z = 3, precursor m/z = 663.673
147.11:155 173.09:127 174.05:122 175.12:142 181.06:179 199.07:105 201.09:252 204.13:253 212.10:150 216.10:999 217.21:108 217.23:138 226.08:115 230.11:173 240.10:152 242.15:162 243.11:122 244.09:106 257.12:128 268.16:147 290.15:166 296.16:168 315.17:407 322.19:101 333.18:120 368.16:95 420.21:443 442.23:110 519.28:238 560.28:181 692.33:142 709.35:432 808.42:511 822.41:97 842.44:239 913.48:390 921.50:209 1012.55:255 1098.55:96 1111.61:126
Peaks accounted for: 147.11 y1 +K, 204.13 y2 +G, 333.18 y3 +E, 420.21 y4 +S, 519.28 y5 +V, 709.35 y6 +W(+3.99), 808.42 y7 +V, 921.50 y8 +L, 201.09 b2 +EA, 442.23 b4 +IQ, 315.17 y3-H2O, 692.33 y6-NH3, 296.16 b3-H2O, 173.09 a2, 242.15 int IQ, 243.11 int QN, 257.12 int QQ, 290.15 int VW(+3.99)
Proposed peptides:
#1 EAIQQQQNQLVW(+3.99)VSEGK [highly likely, 90%]
Modified residues: oxidation to kynurenine on W12
Elemental formula: C85H137N25O30
Calculated mass: 1987.9963 Da
Intensity explained: 50%
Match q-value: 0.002
Species: Homo sapiens
Observed mass: 1987.997 Da

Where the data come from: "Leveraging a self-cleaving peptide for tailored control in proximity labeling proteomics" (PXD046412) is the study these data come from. The sample derives from Homo sapiens. Peptides were generated by digestion with trypsin. Acquired on Q Exactive HF. These are deconvoluted peaks, so an ion of higher charge, the precursor included, can appear at its 1+ m/z.